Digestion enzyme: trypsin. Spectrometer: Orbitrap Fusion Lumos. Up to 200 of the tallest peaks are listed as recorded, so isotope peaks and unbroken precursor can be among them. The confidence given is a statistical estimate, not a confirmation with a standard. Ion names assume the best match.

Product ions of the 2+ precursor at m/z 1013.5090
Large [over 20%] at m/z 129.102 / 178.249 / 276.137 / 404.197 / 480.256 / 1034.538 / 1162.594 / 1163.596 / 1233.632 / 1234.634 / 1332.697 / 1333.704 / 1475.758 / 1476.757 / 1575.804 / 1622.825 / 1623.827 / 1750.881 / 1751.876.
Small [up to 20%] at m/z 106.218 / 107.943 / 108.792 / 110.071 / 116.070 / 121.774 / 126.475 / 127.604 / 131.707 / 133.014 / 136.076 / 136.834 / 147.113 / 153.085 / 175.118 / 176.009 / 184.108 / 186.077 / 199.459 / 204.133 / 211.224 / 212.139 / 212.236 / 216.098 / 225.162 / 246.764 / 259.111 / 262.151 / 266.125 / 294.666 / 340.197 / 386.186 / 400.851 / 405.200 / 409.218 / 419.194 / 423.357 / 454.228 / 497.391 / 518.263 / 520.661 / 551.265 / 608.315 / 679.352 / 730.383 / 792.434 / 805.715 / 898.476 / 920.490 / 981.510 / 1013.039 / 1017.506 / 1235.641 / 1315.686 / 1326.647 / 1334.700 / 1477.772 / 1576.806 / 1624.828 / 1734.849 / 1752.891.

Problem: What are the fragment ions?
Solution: 175.118: y1+, 262.151: y2+, 409.218: y3+, 480.256: y4+, 608.315: y5+, 679.352: y6+, 792.434: y7+, 920.490: y8+, 1034.538: y9+, 1162.594: y10+, 1233.632: y11+, 1332.697: y12+, 1475.758: y13+, 1622.825: y14+, 1750.881: y15+, 276.137: b2+, 404.197: b3+, 551.265: b4+, 1017.506: y9-NH3+, 212.139: b2-CH4SO+, 259.111: b2-NH3+, 340.197: b3-CH4SO+, 386.186: b3-H2O+, 981.510: parent-CH4SO++, 419.194: int. QFE[Methyl], 518.263: int. QFE[Methyl]V, 405.200: b3+ isotope, 1163.596: y10+ isotope, 1234.634: y11+ isotope, 1235.641: y11+ 2nd isotope, 1333.704: y12+ isotope, 1334.700: y12+ 2nd isotope, 1476.757: y13+ isotope, 1477.772: y13+ 2nd isotope, 1623.827: y14+ isotope, 1624.828: y14+ 2nd isotope, 1751.876: y15+ isotope, 1752.891: y15+ 2nd isotope

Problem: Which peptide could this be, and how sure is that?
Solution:
1) M[Oxidation]KQFE[Methyl]VAQNQLAQAFSR, 90%

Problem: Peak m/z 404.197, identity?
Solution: m/z 404.197, ion b3+, the first 3 residues (MKQ), charge 1+.